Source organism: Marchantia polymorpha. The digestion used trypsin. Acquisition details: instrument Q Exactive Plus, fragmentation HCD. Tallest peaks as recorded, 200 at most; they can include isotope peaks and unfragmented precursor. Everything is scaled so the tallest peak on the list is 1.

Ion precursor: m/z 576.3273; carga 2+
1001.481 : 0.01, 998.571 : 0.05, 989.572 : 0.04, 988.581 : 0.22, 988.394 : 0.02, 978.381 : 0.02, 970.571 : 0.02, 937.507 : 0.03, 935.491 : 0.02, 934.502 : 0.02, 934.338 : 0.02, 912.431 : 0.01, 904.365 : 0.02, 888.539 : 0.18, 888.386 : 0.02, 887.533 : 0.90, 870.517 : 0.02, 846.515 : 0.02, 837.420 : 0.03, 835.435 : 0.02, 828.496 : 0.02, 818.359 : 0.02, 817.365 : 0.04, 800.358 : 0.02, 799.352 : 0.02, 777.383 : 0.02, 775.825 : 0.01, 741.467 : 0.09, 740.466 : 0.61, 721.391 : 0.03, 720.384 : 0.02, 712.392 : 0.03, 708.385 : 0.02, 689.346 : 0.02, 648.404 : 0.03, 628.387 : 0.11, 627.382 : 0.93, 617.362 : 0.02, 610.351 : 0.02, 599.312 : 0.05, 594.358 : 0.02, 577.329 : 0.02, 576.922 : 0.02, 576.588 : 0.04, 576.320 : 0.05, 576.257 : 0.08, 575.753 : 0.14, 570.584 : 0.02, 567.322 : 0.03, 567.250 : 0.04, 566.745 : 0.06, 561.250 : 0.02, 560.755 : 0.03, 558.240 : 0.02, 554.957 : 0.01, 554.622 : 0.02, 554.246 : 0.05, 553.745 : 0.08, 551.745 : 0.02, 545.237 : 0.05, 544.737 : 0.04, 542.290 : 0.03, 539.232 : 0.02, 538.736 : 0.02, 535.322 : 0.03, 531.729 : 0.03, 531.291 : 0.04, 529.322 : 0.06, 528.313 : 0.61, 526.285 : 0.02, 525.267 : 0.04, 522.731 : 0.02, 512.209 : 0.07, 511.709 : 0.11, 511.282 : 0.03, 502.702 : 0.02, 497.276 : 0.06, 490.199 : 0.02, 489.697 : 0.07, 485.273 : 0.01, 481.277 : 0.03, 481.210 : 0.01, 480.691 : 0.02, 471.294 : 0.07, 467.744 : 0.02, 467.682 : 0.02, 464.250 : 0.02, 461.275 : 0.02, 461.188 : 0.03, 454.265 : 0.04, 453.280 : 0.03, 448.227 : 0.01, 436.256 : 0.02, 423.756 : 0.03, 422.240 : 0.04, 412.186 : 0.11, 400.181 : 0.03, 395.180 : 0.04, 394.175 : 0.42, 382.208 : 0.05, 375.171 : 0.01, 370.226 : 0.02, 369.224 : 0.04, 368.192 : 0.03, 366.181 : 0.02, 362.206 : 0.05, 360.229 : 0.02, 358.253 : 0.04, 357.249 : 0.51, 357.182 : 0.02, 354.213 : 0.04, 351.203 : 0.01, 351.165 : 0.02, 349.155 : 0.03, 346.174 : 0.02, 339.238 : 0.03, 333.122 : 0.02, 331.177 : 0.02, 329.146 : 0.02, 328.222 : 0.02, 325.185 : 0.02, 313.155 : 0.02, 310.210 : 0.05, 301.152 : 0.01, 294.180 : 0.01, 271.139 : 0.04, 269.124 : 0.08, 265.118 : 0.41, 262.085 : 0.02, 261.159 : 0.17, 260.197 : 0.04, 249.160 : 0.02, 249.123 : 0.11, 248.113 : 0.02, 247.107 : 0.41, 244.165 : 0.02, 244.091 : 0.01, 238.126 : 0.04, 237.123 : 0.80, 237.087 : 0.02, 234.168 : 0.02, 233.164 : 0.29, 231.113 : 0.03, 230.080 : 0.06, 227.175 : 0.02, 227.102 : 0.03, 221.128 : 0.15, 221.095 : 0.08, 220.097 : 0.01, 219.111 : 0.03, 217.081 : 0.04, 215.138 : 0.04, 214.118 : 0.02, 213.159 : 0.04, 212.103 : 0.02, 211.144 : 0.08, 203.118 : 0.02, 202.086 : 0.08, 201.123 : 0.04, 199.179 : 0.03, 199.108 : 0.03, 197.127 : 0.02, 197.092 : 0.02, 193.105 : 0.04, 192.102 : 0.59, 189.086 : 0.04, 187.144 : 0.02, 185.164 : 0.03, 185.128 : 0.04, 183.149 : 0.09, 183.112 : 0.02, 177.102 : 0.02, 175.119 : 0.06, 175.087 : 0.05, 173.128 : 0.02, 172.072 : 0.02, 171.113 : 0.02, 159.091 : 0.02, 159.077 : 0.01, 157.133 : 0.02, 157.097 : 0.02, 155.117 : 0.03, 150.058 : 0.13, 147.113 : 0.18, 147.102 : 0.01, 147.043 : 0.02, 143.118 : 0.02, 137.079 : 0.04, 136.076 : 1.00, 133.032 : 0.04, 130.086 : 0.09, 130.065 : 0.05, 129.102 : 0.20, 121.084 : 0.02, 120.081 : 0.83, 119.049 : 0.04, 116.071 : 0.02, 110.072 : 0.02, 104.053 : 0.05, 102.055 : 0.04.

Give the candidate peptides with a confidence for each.
YTFLVGNPIK (near certain, 99%)

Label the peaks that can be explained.
* 136.076 = immonium Y
* 627.382 = y_6+
* 887.533 = y_8+
* 120.081 = immonium F
* 237.123 = a_2+
* 740.466 = y_7+
* 528.313 = y_5+
* 357.249 = y_3+
* 394.175 = b_3-H2O+
* 247.107 = b_2-H2O+
* 265.118 = b_2+
* 233.164 = int(FL-CO)
* 988.581 = y_9+
* 129.102 = y_1-H2O+
* 888.539 = y_8+ M+1
* 147.113 = y_1+
* 261.159 = int(FL)
* 221.128 = int(TF-CO)
* 249.123 = int(TF)
* 412.186 = b_3+
* 628.387 = y_6+ M+1
* 741.467 = y_7+ M+1
* 130.086 = y_1-NH3+
* 183.149 = int(PI-CO)
* 269.124 = int(GNP)
* 211.144 = int(PI)
* 471.294 = y_4+
* 529.322 = y_5+ M+1
* 497.276 = a_4+
* 362.206 = int(TFL)
* 382.208 = int(GNPI)
* 454.265 = y_4-NH3+
* 525.267 = b_4+
* 213.159 = int(LV)
* 395.180 = b_3-H2O+ M+1
* 271.139 = int(VGN)
* 260.197 = y_2+
* 238.126 = a_2+ M+1
* 358.253 = y_3+ M+1
* 137.079 = immonium Y M+1
* 339.238 = y_3-H2O+
* 185.164 = int(LV-CO)
* 453.280 = y_4-H2O+
* 231.113 = int(TF-H2O)
* 511.282 = y_5-NH3+
* 567.322 = precursor-H2O++
* 368.192 = int(VGNP)
* 121.084 = immonium F M+1
* 360.229 = int(FLV)
* 970.571 = y_9-H2O+
* 461.275 = int(TFLV)
* 234.168 = int(FL-CO) M+1
* 325.185 = int(NPI)
* 248.113 = b_2-H2O+ M+1
* 212.103 = int(NP)
* 610.351 = y_6-NH3+
* 172.072 = int(GN)
* 157.097 = int(VG)

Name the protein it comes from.
Galactose oxidase-like Early set domain-containing protein (AXG93_4804s1150, A0A176VMA7), residues 423 to 432.

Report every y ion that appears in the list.
y1, y2, y3, y4, y5, y6, y7, y8 and y9.

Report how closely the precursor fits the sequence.
The mass error is +1.2 ppm, as the calculated m/z is 576.3266.

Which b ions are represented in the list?
b2, b3 and b4.